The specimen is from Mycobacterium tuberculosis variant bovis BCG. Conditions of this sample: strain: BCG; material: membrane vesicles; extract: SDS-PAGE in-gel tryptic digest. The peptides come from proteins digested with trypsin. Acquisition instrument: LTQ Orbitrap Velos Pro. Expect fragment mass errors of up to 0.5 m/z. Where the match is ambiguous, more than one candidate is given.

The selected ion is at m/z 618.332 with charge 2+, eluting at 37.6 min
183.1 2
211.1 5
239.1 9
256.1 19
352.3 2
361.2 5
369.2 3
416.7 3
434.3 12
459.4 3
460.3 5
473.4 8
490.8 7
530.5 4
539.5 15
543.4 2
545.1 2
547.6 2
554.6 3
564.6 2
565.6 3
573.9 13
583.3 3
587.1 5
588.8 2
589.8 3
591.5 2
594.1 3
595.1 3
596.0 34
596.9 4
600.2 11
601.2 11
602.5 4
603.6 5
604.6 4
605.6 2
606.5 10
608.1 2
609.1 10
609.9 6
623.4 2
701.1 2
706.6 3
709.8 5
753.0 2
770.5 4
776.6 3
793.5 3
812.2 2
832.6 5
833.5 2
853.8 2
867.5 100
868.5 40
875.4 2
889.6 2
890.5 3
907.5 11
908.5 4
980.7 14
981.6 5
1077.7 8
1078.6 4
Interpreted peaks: [(361.2, "y2 +WR"), (460.3, "y3 +V"), (623.4, "y4 +Y"), (770.5, "y5 +F"), (867.5, "y6 +P"), (434.3, "y6^2+"), (980.7, "y7 +L"), (490.8, "y7^2+"), (1077.7, "y8 +P"), (539.5, "y8^2+"), (256.1, "b2 +(cam)-TP"), (369.2, "b3 +L"), (776.6, "b6 +PFY"), (875.4, "b7 +V"), (609.1, "precursor-18^2+"), (868.5, "y6 isotope"), (981.6, "y7 isotope"), (1078.6, "y8 isotope")]
ID: (cam)-TPLPFYVWR [leaning, 75%]